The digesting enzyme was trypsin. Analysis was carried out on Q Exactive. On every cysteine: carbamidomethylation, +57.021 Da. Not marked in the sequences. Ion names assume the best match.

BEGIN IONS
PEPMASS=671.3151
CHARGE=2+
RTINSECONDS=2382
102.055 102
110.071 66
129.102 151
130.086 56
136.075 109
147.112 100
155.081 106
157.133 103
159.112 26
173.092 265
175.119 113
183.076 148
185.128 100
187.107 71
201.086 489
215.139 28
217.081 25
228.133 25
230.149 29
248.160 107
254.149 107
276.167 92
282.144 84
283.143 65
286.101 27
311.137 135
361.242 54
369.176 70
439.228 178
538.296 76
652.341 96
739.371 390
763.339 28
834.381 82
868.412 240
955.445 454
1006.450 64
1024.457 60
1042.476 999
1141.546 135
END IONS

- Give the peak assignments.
  102.055 a1; 136.075 Imm-Y; 159.112 internal VS-CO; 173.092 a2; 175.119 y1; 183.076 b2-H2O; 187.107 internal VS; 201.086 b2; 217.081 internal SE; 276.167 y2; 282.144 b3-H2O; 369.176 b4-H2O; 439.228 y3; 538.296 y4; 652.341 y5; 739.371 y6; 868.412 y7; 955.445 y8; 1024.457 y9-H2O; 1042.476 y9; 1141.546 y10

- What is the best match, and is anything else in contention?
  #1 EAVSSESNVYTR | 99%

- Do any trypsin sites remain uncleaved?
  It has none.

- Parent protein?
  IPO5 (MEDL_68270, A0A8S3VRB9), residues 1046 to 1057.

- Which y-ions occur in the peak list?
  y1, y2, y3, y4, y5, y6, y7, y8, y9 and y10.

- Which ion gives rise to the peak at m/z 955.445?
  Assignment for m/z 955.445: y8, i.e. the last 8 residues (SESNVYTR), charge 1+.